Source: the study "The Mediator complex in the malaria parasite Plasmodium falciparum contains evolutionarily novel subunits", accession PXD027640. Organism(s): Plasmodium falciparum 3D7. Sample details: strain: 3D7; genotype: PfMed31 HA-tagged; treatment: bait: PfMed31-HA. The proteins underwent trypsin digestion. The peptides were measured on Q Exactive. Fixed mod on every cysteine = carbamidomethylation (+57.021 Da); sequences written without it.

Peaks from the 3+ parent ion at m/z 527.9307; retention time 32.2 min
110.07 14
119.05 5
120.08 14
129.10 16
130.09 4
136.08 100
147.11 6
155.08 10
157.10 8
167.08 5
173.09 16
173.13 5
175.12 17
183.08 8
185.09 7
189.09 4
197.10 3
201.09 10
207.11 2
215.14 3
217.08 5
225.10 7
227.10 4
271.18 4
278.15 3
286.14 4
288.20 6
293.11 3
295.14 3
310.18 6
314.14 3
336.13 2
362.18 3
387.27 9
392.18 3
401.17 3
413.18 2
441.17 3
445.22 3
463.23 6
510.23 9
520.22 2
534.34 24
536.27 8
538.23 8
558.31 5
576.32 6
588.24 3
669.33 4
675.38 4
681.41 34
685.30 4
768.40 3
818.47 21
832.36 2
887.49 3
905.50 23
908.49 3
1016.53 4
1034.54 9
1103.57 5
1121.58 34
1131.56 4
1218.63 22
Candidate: EAYPSESHFFVLR [very likely]
Modifications: none
Chemical formula: C74H104N18O21
Theoretical neutral mass: 1580.7623 Da
Mass error: +5.0 ppm
Matched intensity: 75%
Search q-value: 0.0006
Observed mass: 1580.770 Da
Order taken from the database: E1-A2
Ion assignments: 110.07 imm H | 120.08 imm F | 136.08 imm Y | 157.10 internal PS-CO | 167.08 internal PS-H2O | 173.09 a2 | 175.12 y1 | 183.08 b2-H2O | 185.09 internal PS | 189.09 internal SE-CO | 197.10 internal SH-CO | 201.09 b2 | 217.08 internal SE | 225.10 internal SH | 271.18 y2-NH3 | 288.20 y2 | 295.14 internal FF | 314.14 internal PSE | 387.27 y3 | 401.17 internal PSES | 441.17 internal SESH | 534.34 y4 | 538.23 internal PSESH | 681.41 y5 | 685.30 internal PSESHF | 818.47 y6 | 887.49 y7-H2O | 905.50 y7 | 1016.53 y8-H2O | 1034.54 y8 | 1103.57 y9-H2O | 1121.58 y9 | 1218.63 y10